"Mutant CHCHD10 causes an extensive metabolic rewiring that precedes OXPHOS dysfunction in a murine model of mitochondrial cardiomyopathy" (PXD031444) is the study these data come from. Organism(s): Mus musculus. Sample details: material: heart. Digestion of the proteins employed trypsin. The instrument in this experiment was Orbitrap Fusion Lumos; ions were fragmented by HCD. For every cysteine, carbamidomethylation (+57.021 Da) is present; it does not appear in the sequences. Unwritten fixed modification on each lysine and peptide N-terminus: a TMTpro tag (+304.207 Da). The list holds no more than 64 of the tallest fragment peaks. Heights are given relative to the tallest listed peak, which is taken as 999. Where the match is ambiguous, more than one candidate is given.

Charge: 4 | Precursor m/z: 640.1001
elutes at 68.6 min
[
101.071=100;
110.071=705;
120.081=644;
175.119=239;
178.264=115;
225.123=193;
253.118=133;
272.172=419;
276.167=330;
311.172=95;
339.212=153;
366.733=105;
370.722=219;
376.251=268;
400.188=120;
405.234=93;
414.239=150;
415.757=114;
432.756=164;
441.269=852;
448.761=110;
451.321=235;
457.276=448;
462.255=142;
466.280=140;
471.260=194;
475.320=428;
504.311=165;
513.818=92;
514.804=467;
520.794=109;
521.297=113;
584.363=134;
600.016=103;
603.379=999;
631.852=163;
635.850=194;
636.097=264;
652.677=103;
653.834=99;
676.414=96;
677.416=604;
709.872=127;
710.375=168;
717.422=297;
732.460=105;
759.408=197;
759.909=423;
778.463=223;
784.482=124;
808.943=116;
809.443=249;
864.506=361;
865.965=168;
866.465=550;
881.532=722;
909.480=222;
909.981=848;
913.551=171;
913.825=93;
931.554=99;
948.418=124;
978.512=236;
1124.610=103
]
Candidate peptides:
1. AVQHSNVVINLIGREW[Dioxidation]ETR	leaning, 80%
Neutral mass: 2556.371 Da
What each peak is: 101.071 Q immonium, 110.071 H immonium, 175.119 y1, 276.167 y2, 370.722 b4 2+, 376.251 b1, 405.234 b5-H2O 2+, 414.239 b5 2+, 462.255 b6-H2O 2+, 471.260 b6 2+, 475.320 b2, 520.794 b7 2+, 521.297 b7 2+ M+1, 603.379 b3, 635.850 p-NH3 4+, 636.097 p-NH3 4+ M+1, 709.872 y11 2+, 710.375 y11 2+ M+1, 759.408 y12 2+, 808.943 y13 2+, 865.965 y14 2+, 909.480 y15 2+, 948.418 y7-NH3